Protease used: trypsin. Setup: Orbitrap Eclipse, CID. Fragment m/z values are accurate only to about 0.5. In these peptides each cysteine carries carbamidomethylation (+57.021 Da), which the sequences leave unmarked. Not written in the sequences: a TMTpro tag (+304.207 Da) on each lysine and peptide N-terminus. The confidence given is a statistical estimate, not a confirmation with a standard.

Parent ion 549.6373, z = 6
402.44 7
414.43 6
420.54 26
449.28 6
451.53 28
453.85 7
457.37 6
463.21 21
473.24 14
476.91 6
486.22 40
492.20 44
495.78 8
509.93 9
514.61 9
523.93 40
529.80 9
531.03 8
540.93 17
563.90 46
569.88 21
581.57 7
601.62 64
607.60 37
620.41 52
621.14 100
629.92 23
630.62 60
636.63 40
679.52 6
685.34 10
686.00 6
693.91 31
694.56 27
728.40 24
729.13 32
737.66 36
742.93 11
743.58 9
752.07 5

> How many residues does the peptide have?
It has 25 residues.

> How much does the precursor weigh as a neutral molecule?
(m/z − 1.00728) × 6 = 3291.780 Da.

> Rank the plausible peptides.
1) VLRPPGGGSNFSLGFDEPTEQPVRK (near certain, 99%)

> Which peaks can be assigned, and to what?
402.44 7 y4^2+
414.43 6 unassigned
420.54 26 unassigned
449.28 6 unassigned
451.53 28 y1
453.85 7 unassigned
457.37 6 unassigned
463.21 21 unassigned
473.24 14 unassigned
476.91 6 unassigned
486.22 40 unassigned
492.20 44 unassigned
495.78 8 unassigned
509.93 9 unassigned
514.61 9 unassigned
523.93 40 unassigned
529.80 9 unassigned
531.03 8 unassigned
540.93 17 unassigned
563.90 46 unassigned
569.88 21 y12^3+
581.57 7 y7^2+
601.62 64 unassigned
607.60 37 y2 or y13^3+
620.41 52 b10^2+
621.14 100 unassigned
629.92 23 y8^2+
630.62 60 unassigned
636.63 40 y14^3+
679.52 6 unassigned
685.34 10 unassigned
686.00 6 unassigned
693.91 31 b11^2+
694.56 27 unassigned
728.40 24 b12-H2O^2+
729.13 32 unassigned
737.66 36 b12^2+
742.93 11 unassigned
743.58 9 unassigned
752.07 5 y10^2+

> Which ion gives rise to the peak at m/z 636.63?
At m/z 636.63: y14^3+, corresponding to the last 14 residues (SLGFDEPTEQPVRK), charge 3+.

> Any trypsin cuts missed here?
The missed-cleavage count is 1, with no cut after R24.

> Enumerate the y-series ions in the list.
y1, y4, y7, y8, y10, y12 and y14.